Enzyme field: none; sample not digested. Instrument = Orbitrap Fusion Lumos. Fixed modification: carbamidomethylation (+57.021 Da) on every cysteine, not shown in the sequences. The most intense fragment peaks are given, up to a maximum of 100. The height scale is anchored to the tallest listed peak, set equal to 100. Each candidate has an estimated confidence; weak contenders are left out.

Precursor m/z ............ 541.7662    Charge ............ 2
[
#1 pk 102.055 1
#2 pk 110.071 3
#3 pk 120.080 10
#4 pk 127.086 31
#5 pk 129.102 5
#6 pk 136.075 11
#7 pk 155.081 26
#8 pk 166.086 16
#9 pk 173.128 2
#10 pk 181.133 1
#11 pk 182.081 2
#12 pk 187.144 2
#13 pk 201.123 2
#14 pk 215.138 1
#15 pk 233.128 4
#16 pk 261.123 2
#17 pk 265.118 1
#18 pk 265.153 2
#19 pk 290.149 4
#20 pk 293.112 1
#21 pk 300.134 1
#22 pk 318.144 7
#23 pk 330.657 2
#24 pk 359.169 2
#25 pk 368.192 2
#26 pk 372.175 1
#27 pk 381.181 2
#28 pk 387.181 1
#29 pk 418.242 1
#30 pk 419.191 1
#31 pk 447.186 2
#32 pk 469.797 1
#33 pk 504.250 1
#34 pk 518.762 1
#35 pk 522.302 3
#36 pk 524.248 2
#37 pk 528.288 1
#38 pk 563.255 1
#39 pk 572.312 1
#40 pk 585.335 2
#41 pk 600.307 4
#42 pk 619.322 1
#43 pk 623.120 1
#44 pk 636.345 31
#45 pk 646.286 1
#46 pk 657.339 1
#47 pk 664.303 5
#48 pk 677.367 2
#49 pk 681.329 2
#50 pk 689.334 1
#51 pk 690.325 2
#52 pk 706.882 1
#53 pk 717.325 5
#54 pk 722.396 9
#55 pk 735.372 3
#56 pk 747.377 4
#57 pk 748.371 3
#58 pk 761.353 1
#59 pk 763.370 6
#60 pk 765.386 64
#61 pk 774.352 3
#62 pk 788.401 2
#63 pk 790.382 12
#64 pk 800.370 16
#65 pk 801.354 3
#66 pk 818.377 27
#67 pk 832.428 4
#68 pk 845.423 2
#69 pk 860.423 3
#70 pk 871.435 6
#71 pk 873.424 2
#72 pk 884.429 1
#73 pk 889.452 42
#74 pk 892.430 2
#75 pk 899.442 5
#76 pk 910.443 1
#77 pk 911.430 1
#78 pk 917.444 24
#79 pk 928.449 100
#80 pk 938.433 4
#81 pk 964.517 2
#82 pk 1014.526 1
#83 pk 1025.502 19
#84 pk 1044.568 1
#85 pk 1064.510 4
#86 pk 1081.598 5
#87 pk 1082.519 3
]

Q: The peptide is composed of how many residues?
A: Number of residues: 9.

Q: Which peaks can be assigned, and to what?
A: 166.086 is y1 +F, 265.153 is y2 +V, 522.302 is y4 +RT, 636.345 is y5 +N, 765.386 is y6 +E, 928.449 is y7 +Y, 1025.502 is y8 +P, 155.081 is b2 +GP, 318.144 is b3 +Y, 447.186 is b4 +E, 717.325 is b6 +NR, 359.169 is b6++, 818.377 is b7 +T, 917.444 is b8 +V, 619.322 is y5-NH3, 747.377 is y6-H2O, 910.443 is y7-H2O, 911.430 is y7-NH3, 504.250 is y8-H2O++, 300.134 is b3-H2O, 800.370 is b7-H2O, 801.354 is b7-NH3, 899.442 is b8-H2O, 127.086 is a2, 290.149 is a3, 419.191 is a4, 689.334 is a6, 790.382 is a7, 889.452 is a8, 1082.519 is precursor, 173.128 is int TV-CO, 201.123 is int TV, 233.128 is int PY-CO, 261.123 is int PY, 265.118 is int YE-CO, 293.112 is int YE, 563.255 is int YENR, 761.353 is int PYENRT, 102.055 is imm E, 120.080 is imm F, 136.075 is imm Y

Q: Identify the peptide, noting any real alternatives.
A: GPYENRTVF
Confidence in the match: very strong, 99%